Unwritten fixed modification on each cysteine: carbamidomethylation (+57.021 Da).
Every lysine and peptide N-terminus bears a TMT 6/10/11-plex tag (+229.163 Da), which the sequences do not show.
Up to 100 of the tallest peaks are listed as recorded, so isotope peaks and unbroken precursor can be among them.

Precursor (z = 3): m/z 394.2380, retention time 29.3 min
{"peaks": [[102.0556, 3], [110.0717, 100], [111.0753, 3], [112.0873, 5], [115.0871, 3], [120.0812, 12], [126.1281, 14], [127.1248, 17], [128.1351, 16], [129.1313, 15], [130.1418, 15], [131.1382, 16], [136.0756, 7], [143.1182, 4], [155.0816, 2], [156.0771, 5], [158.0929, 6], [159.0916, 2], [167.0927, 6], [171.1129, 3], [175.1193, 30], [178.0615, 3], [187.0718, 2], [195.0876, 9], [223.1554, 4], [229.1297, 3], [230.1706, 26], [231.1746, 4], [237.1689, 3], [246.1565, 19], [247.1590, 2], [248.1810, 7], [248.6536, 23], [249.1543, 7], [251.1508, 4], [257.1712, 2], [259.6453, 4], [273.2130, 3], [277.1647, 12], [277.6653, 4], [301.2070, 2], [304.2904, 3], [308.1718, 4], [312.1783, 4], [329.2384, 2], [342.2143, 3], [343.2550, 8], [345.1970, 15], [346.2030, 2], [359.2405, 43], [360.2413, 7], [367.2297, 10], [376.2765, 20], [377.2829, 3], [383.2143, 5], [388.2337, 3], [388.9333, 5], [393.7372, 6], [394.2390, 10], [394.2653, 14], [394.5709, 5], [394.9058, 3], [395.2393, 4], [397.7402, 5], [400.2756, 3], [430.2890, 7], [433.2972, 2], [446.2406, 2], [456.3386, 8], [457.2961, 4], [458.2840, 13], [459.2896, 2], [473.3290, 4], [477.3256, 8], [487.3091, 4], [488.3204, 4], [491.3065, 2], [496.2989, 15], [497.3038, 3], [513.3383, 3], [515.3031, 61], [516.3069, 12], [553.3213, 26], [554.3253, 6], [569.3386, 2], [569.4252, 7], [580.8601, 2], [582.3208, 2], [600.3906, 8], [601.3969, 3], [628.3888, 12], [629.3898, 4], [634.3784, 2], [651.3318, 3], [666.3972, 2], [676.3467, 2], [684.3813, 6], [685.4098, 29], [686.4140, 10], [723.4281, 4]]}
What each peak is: 175.12 is y1 +R; 246.16 is y2 +A; 359.24 is y3 +L; 496.30 is y4 +H; 248.65 is y4++; 553.32 is y5 +G; 277.16 is y5++; 723.43 is y7 +GL; 345.20 is b1 +D; 458.28 is b2 +L; 515.30 is b3 +G; 628.39 is b4 +L; 685.41 is b5 +G; 158.09 is y1-NH3; 229.13 is y2-NH3; 342.21 is y3-NH3; 430.29 is a2; 487.31 is a3; 600.39 is a4; 388.23 is parent-H2O+++; 394.24 is parent+++; 143.12 is int(LG-CO); 167.09 is int(GH-CO); 171.11 is int(LG); 195.09 is int(GH); 223.16 is int(HL-CO); 251.15 is int(HL); 308.17 is int(LGH); 110.07 is immonium H; 112.09 is immonium R-NH3; 230.17 is cleaved tag; 126.13 is reporter ion; 127.12 is reporter ion; 128.14 is reporter ion; 129.13 is reporter ion; 130.14 is reporter ion; 131.14 is reporter ion; 111.08 is immonium H isotope; 231.17 is cleaved tag isotope; 247.16 is y2 isotope; 249.15 is y4++ isotope; 277.67 is y5++ isotope; 346.20 is b1 isotope; 360.24 is y3 isotope; 394.57 is parent+++ isotope; 394.91 is parent+++ 2nd isotope; 395.24 is parent+++ 3rd isotope; 459.29 is b2 isotope; 497.30 is y4 isotope; 516.31 is b3 isotope; 554.33 is y5 isotope; 601.40 is a4 isotope; 629.39 is b4 isotope; 686.41 is b5 isotope
Candidates, best first:
1. DLGLGHLAR [0.99]
Mods: only the fixed ones | Calculated monoisotopic mass: 1179.6927 Da | Bond coverage: 8 of 8 | Neutral mass: 1179.692 Da | Order not shown by the fragments: none

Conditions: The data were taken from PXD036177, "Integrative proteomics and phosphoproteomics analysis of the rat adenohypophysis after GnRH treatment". The biological material was derived from Rattus norvegicus. Experimental condition: material: adenohypophysis; multiplexed conditions: negative control and GnRH (gonadorelin) treated. Proteolysis: trypsin. MS instrument: Q Exactive HF | fragmentation: HCD.